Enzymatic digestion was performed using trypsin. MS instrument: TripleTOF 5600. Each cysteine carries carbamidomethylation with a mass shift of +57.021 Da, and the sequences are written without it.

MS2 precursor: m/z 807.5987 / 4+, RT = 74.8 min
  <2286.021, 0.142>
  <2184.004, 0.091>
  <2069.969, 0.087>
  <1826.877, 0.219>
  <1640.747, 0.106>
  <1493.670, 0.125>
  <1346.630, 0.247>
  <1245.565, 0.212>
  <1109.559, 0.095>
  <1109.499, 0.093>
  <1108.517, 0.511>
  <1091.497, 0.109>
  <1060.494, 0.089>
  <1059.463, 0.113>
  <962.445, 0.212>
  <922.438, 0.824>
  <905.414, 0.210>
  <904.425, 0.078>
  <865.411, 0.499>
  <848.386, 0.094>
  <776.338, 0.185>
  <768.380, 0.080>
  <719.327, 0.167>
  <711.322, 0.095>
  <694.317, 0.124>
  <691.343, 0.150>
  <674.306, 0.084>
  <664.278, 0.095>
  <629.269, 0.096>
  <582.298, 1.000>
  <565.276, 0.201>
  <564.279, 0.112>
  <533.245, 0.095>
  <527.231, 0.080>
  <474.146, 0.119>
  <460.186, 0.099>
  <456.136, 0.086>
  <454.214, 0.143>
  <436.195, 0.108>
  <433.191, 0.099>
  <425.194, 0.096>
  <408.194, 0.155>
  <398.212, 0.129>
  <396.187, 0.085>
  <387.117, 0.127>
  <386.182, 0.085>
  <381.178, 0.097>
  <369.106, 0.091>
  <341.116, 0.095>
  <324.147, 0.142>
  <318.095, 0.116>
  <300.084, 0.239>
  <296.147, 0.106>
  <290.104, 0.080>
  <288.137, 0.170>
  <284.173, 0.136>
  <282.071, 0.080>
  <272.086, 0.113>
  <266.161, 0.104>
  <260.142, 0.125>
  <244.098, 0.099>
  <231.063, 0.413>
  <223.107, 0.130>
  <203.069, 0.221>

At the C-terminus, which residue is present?
Lysine (K)

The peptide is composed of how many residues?
The peptide has 28 residues.

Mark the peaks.
203.069 = a2, 231.063 = b2, 266.161 = y2-H2O, 284.173 = y2, 300.084 = b3-H2O, 318.095 = b3, 324.147 = internal-HW, 381.178 = internal-PGEP, 386.182 = internal-FTH, 387.117 = b4-H2O, 398.212 = y3, 425.194 = internal-THW, 436.195 = internal-PSNH, 460.186 = internal-WTDG, 474.146 = b5-H2O, 564.279 = y5-H2O, 565.276 = y5-NH3, 582.298 = y5, 694.317 = y6-NH3, 848.386 = y8-NH3, 865.411 = y8, 904.425 = y9-H2O, 905.414 = y9-NH3, 922.438 = y9, 1091.497 = y10-NH3, 1108.517 = y10, 1245.565 = y11, 1346.630 = y12, 1493.670 = y13, 1640.747 = y14, 1826.877 = y16, 2069.969 = y18, 2286.021 = y20

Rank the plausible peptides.
DDSSSYTWTDGWSVFFTHWGPGEPSNHK
Probability correct: 0.99

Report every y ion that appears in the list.
y2, y3, y5, y8, y9, y10, y11, y12, y13, y14, y16, y18 and y20.

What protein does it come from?
C-type lectin domain-containing protein (GSONMT00026718001, A0A060YM22), residues 645 to 672; it is shared, with other genes numbering 2.

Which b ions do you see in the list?
b2 and b3.

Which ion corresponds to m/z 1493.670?
m/z 1493.670 is labelled y13, which refers to the last 13 residues (FTHWGPGEPSNHK), charge 1+.